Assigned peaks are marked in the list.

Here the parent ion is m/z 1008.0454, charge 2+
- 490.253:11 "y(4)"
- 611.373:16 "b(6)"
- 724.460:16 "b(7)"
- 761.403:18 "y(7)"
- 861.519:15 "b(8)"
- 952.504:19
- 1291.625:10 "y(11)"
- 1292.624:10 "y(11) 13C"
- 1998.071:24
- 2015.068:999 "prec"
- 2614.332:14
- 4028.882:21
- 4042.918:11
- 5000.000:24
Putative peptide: LLAEALLHYETLSADEVK - 0.90
Modifications: none
Formula: C91H147N21O30
Mass error: +6.9 ppm
Backbone bonds with an ion: 5 of 17
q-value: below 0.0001
Observed mass: 2014.076 Da
Order not shown by the fragments: L1-L6, Y9-T11, L12-A14, D15-K18

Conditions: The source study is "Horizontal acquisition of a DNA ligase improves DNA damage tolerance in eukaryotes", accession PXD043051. Material from Adineta vaga was analysed. Experimental condition: material: whole animal soluble protein extract. Proteins were cut into peptides with trypsin. MS instrument: timsTOF Pro.